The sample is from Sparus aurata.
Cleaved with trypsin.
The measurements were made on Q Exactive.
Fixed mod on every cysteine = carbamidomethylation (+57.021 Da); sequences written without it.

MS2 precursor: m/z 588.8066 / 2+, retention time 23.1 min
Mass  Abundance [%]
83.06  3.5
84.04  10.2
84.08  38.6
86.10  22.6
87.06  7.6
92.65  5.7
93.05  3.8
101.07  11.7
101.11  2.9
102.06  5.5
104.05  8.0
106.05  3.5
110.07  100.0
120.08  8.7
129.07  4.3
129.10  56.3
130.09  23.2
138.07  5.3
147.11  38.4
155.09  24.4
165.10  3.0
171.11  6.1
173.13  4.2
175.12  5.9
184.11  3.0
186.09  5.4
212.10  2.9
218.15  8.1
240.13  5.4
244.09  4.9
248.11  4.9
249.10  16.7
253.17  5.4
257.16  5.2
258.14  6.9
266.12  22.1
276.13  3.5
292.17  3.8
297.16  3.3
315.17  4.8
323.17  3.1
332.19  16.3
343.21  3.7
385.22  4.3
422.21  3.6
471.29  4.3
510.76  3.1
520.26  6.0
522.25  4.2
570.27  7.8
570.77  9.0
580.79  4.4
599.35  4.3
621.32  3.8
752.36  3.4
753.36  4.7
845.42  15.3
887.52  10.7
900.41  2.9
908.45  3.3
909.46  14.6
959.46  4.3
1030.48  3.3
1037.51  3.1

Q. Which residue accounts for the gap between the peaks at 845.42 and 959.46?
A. Observed 114.04, residue mass 114.04, matched to asparagine (N).

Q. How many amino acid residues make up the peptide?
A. Number of residues: 10.

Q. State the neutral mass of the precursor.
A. First m/z − 1.00728, then × 2: 1175.599 Da.

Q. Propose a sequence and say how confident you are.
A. IRDITMDNAK [99%]

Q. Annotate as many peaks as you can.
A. imm(K-NH3) (84.08) | imm(L/I) (86.10) | imm(N) (87.06) | imm(K) (101.11) | imm(M) (104.05) | y1-H2O (129.10) | y1-NH3 (130.09) | y1 (147.11) | y2 (218.15) | b2-NH3 (253.17) | y3-NH3 (315.17) | y3 (332.19) | b3 (385.22) | b5 (599.35) | b7 (845.42) | b8 (959.46)

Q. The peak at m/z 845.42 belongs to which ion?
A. The peak at m/z 845.42 belongs to b7, i.e. the first 7 residues (IRDITMD), charge 1+.

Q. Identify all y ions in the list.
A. y1, y2 and y3.

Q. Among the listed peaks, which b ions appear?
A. b3, b5, b7 and b8.